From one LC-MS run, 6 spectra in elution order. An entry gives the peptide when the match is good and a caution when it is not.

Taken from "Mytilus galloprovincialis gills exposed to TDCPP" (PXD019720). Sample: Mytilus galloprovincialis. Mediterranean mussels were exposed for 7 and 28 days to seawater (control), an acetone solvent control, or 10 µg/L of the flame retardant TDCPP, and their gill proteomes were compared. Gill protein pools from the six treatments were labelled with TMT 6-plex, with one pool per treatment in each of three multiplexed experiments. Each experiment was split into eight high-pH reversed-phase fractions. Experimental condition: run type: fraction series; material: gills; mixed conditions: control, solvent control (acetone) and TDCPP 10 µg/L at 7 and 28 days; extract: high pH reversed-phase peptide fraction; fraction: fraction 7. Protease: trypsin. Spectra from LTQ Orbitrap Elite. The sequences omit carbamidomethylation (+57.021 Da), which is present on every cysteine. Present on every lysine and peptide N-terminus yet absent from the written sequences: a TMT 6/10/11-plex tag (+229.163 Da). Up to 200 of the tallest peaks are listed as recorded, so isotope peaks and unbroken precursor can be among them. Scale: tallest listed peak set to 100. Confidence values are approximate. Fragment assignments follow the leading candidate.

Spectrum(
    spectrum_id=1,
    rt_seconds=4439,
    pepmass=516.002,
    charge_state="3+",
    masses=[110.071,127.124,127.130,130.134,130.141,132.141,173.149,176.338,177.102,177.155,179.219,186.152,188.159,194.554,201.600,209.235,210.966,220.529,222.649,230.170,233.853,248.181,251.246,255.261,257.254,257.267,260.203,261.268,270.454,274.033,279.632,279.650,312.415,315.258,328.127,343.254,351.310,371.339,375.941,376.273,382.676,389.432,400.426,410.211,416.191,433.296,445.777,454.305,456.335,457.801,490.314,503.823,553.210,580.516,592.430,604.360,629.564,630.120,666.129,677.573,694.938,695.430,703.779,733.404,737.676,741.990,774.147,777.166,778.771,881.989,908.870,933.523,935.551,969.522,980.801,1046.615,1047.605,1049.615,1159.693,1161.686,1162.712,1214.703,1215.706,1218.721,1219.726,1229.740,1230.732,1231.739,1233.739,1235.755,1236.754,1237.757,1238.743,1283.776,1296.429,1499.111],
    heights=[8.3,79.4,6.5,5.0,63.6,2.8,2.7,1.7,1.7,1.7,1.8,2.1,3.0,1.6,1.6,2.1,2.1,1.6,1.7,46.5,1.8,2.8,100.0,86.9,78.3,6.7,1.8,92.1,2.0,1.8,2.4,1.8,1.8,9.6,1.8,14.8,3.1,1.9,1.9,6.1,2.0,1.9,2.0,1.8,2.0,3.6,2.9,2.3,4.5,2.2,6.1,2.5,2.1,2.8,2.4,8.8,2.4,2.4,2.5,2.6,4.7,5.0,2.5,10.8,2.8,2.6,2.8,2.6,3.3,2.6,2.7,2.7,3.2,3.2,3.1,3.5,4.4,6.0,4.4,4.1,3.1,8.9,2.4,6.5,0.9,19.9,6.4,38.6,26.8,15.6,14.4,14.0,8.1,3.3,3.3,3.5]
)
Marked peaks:
| m/z | ion |
|---|---|
| 376.273 | y1 |
| 433.296 | y2 |
| 490.314 | y3 |
| 604.360 | y4 |
| 733.404 | y5 |
| 343.254 | b1 |
| 456.335 | b2 |
| 315.258 | a1 |
| 230.170 | whole tag |
| 127.124 | reporter ion |
| 127.130 | reporter ion |
| 130.134 | reporter ion |
| 130.141 | reporter ion |
What it could be:
  LLKENGGK - 90%

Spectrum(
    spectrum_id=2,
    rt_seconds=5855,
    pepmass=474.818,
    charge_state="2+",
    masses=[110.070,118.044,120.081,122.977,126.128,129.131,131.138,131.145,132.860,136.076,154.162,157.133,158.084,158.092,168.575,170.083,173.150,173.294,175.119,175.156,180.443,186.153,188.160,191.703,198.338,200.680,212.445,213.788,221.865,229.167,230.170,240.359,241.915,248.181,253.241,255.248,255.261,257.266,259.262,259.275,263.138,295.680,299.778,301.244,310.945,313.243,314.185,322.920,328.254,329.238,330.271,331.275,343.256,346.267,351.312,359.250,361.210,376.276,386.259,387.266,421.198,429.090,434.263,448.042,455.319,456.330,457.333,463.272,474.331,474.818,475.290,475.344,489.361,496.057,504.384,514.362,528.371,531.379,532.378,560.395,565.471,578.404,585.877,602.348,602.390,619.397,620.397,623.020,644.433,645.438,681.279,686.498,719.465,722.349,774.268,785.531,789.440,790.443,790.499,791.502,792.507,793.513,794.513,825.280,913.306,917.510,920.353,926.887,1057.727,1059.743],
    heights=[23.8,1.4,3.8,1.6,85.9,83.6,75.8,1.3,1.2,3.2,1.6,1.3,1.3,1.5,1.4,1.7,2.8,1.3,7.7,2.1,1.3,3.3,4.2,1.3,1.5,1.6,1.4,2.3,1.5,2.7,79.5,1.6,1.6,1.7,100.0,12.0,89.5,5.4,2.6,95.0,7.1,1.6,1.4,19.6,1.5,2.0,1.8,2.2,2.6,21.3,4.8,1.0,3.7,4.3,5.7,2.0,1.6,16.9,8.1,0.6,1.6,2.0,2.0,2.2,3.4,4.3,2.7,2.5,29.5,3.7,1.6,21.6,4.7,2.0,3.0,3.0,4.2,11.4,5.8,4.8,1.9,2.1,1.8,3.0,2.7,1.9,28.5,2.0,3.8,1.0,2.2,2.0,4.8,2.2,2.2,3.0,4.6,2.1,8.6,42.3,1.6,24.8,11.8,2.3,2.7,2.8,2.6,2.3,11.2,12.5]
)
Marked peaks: -
What it could be: unassigned

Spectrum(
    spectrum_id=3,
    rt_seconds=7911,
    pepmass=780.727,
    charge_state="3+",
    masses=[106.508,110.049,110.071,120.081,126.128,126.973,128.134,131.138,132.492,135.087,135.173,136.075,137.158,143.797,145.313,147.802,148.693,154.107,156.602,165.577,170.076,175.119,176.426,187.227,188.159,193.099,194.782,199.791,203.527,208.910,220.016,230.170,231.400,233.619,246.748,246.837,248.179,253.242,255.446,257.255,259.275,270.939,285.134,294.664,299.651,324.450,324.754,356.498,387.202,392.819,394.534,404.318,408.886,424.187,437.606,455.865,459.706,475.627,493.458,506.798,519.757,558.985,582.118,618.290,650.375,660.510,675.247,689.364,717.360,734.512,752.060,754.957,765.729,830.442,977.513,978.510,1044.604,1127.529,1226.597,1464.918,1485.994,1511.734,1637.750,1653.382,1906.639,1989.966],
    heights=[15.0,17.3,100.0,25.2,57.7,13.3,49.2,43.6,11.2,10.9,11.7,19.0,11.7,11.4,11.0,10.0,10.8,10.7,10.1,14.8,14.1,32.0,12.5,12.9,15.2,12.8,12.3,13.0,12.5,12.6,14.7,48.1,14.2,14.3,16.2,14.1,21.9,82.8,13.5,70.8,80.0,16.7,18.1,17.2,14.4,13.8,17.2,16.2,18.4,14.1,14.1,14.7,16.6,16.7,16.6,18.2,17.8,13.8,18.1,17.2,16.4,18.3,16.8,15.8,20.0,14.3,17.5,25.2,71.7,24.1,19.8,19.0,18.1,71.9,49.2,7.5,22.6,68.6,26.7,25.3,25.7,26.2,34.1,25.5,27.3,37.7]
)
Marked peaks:
| m/z | ion |
|---|---|
| 175.119 | y1 |
| 1127.529 | y10 |
| 1226.597 | y11 |
| 618.290 | b4 |
| 717.360 | b5 |
| 830.442 | b6 |
| 977.513 | b7 |
| 689.364 | a5 |
| 110.071 | imm. H |
| 120.081 | imm. F |
| 230.170 | whole tag |
| 126.128 | reporter ion |
| 128.134 | reporter ion |
| 131.138 | reporter ion |
| 978.510 | b7 13C |
What it could be:
  DTDGVIFHVSSTSTNEFVR - 90%

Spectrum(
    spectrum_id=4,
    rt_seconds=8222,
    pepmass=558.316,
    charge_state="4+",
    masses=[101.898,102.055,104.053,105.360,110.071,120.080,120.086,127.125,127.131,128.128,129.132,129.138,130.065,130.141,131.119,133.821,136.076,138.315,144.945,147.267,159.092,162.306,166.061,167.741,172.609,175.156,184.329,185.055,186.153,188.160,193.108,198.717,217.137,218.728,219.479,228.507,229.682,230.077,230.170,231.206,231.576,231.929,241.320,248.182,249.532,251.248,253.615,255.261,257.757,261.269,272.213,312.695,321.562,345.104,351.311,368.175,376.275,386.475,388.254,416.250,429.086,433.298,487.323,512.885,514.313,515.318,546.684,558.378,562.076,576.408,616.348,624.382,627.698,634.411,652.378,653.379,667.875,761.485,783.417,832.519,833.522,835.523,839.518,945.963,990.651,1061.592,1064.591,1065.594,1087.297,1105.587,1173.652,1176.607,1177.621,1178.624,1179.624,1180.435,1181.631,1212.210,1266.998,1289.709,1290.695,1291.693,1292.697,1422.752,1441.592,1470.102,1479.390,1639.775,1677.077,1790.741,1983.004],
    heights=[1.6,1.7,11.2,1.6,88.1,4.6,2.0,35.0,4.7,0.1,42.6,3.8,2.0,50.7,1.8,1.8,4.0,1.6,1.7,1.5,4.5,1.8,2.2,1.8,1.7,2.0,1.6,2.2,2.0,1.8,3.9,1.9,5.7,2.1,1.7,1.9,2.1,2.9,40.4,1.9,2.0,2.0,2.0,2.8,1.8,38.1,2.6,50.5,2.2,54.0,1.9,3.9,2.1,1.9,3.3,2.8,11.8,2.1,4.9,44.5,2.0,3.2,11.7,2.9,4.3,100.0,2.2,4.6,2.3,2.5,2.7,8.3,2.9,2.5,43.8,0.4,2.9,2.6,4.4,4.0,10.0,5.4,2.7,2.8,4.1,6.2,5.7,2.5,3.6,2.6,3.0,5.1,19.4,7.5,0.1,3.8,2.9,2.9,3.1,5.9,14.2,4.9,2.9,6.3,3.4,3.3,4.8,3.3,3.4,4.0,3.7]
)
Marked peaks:
| m/z | ion |
|---|---|
| 376.275 | y1 |
| 990.651 | y4 |
| 667.875 | y7(2+) |
| 416.250 | b1 |
| 515.318 | b2 |
| 652.378 | b3 |
| 783.417 | b4 |
| 388.254 | a1 |
| 487.323 | a2 |
| 624.382 | a3 |
| 230.077 | internal DN |
| 345.104 | internal DND |
| 368.175 | internal VHM |
| 104.053 | imm. M |
| 110.071 | imm. H |
| 159.092 | imm. W |
| 230.170 | whole tag |
| 127.125 | reporter ion |
| 127.131 | reporter ion |
| 128.128 | reporter ion |
| 129.132 | reporter ion |
| 129.138 | reporter ion |
| 130.141 | reporter ion |
| 653.379 | b3 13C |
What it could be:
  WVHMIDNDAWKK - 80%

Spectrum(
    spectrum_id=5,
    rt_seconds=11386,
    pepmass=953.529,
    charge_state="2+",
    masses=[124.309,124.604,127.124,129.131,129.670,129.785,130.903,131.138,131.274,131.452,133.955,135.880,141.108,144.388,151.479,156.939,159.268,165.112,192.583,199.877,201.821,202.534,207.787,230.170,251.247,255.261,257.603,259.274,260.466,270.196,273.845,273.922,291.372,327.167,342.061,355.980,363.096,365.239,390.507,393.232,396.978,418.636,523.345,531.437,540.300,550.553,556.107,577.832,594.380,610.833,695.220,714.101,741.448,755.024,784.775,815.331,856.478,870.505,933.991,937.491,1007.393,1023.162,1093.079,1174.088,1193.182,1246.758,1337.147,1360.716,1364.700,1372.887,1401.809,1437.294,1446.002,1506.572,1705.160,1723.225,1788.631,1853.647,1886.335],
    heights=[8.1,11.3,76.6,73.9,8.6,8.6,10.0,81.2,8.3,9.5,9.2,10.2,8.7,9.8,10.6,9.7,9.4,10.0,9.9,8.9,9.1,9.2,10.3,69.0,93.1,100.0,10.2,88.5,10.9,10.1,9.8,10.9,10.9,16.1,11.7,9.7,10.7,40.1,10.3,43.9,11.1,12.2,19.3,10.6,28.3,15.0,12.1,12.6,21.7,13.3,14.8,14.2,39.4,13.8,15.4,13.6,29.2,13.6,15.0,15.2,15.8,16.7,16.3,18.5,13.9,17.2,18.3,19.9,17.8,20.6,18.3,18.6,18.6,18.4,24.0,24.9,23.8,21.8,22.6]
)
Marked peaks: -
What it could be: unknown

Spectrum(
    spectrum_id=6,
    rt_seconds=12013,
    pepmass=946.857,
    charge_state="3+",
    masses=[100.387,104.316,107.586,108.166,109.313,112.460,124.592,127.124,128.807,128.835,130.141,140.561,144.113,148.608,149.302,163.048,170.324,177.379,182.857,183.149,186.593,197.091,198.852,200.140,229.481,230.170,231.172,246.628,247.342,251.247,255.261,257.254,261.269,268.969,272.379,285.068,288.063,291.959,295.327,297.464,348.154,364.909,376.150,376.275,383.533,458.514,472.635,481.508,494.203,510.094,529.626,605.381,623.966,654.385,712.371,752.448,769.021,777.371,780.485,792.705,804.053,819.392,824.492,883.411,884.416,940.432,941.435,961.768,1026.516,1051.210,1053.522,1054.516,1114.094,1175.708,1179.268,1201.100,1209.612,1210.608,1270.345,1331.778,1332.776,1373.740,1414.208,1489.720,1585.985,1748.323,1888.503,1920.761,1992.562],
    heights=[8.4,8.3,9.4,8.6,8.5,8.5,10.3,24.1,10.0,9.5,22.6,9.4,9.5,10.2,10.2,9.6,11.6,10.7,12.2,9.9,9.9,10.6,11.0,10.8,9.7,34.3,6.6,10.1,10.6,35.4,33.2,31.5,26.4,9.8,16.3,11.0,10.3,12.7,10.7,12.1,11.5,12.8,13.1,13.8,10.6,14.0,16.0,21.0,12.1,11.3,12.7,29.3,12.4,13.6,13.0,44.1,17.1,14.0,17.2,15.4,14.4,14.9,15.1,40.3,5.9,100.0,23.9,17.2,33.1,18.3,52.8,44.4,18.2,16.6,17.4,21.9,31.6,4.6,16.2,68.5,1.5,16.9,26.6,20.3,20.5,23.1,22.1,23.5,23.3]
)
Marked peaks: -
What it could be: no peptide assigned